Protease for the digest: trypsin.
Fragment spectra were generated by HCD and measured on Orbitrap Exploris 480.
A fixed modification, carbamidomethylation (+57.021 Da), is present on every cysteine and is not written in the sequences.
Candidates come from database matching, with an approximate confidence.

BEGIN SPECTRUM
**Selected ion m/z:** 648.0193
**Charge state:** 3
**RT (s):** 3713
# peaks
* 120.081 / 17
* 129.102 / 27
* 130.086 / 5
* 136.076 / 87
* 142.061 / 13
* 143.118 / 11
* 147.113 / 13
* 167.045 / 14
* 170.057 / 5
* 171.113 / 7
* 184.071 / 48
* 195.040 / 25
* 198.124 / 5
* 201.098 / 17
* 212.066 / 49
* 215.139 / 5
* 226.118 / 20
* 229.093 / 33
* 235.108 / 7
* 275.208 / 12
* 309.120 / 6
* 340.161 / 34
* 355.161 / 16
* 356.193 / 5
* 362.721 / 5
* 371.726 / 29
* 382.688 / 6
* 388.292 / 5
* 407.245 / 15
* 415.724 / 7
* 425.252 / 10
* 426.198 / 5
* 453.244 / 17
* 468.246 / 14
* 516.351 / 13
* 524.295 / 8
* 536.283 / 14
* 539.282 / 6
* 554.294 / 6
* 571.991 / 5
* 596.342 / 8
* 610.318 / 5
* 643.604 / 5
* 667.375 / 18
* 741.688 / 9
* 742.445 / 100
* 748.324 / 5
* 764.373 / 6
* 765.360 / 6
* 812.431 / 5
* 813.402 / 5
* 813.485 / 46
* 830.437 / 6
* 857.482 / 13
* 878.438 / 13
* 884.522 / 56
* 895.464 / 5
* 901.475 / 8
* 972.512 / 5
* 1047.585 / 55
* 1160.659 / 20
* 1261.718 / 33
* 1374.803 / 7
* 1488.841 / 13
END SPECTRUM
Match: NNPQNITLYAAPEQIKK [confident, 99%]
Theoretical neutral mass: 1941.0320 Da | Precursor error: +2.1 ppm | Bond coverage: 13 of 16 | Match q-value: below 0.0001 | Order not fixed by the main ion series: P3-Q4, P12-E13
Assignments:
742.45 y6
136.08 imm. Y
884.52 y8
1047.59 y9
212.07 b2-NH3
813.49 y7
340.16 int. NPQ
1261.72 y11
229.09 b2
371.73 y6^2
129.10 y1-H2O
226.12 int. PQ
1160.66 y10
667.38 int. PQNITL
201.10 a2
453.24 int. PQNI
355.16 int. PEQ
407.25 y7^2
468.25 int. PEQI
516.35 y4
1488.84 y13
857.48 y15^2
147.11 y1
878.44 b8-NH3
275.21 y2
596.34 int. PEQIK
524.30 y9^2
235.11 int. YA
1374.80 y12
554.29 int. PQNIT
765.36 b7-NH3
764.37 b7-H2O
309.12 b3-NH3
571.99 y15^3
130.09 y1-NH3
388.29 y3
426.20 int. APEQ
895.46 b8
362.72 y6-H2O^2
198.12 int. PQ-CO
215.14 int. IT
356.19 int. QNI